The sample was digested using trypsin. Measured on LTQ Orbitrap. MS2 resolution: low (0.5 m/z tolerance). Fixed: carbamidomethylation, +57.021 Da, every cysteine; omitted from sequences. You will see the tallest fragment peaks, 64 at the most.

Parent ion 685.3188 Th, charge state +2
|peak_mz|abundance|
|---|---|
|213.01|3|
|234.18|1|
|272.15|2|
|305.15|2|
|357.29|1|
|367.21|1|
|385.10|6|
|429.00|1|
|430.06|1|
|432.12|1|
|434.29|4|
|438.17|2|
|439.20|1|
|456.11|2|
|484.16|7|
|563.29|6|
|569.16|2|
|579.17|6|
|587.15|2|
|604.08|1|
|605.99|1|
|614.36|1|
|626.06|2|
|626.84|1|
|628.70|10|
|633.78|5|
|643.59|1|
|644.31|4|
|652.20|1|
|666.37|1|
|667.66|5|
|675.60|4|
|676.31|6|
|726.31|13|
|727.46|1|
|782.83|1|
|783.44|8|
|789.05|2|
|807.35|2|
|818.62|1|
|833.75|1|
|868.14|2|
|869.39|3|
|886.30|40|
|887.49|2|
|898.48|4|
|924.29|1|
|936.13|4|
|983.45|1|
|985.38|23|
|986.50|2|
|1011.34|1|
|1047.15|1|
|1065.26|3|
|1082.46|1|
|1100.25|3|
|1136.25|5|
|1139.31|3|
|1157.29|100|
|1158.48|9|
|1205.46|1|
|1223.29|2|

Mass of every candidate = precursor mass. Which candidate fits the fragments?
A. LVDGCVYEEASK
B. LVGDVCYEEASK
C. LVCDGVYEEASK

The peptide is LVGDVCYEEASK (B).

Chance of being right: 0.99
Peak annotations:
ion	m/z
y4	434.29
y5	563.29
y6	726.31
y7	886.30
y8	985.38
y9	1100.25
y10	1157.29
y10^2	579.17
y11^2	628.70
b2	213.01
b4	385.10
b5	484.16
b6	644.31
b7	807.35
b8	936.13
b9	1065.26
b10	1136.25
b11	1223.29
y10-18	1139.31
a5	456.11
precursor-18^2	676.31
y6+i	727.46
y7+i	887.49
y8+i	986.50
y10+i	1158.48